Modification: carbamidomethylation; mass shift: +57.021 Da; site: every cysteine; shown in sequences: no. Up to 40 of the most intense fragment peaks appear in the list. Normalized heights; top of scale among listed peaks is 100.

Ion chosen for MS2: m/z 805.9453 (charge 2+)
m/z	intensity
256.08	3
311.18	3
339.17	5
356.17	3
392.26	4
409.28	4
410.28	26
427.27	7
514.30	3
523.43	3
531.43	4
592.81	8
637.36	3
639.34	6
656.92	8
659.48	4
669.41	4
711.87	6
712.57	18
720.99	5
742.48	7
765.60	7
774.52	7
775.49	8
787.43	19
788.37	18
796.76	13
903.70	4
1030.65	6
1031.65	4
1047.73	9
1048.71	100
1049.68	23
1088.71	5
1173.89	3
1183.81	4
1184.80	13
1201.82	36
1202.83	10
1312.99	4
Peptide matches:
#1 VAQGAK(+8)PGEGGQLPGTK(+8)	very strong, 99%
Modifications: a heavy SILAC label on K6 and a heavy SILAC label on K17; Monoisotopic mass: 1609.8759 Da; Mass error: +0.1 ppm; Share of listed intensity explained: 66%; Backbone bonds with an ion: 8 of 16; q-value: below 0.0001; Protein's organism: Staphylococcus aureus
Assigned peaks:
256.08	3	unassigned
311.18	3	unassigned
339.17	5	b4-NH3+
356.17	3	unassigned
392.26	4	unassigned
409.28	4	b5-H2O+
410.28	26	b5-NH3+ or y4+
427.27	7	b5+
514.30	3	unassigned
523.43	3	y5+
531.43	4	unassigned
592.81	8	unassigned
637.36	3	unassigned
639.34	6	unassigned
656.92	8	y14++
659.48	4	unassigned
669.41	4	unassigned
711.87	6	unassigned
712.57	18	unassigned
720.99	5	y15++
742.48	7	unassigned
765.60	7	y8+
774.52	7	unassigned
775.49	8	unassigned
787.43	19	unassigned
788.37	18	unassigned
796.76	13	prec-H2O++
903.70	4	b10+
1030.65	6	y11-H2O+
1031.65	4	unassigned
1047.73	9	unassigned
1048.71	100	y11+
1049.68	23	y11+ isotope
1088.71	5	b12+
1173.89	3	unassigned
1183.81	4	b13-H2O+
1184.80	13	y12+
1201.82	36	b13+
1202.83	10	b13+ isotope
1312.99	4	y14+

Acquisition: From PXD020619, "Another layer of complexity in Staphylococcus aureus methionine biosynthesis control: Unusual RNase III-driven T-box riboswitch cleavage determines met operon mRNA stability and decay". This sample is of Staphylococcus aureus subsp. aureus str. Newman origin. Proteolytic enzyme: trypsin. Low-resolution MS/MS; allow 0.5 m/z on fragment masses.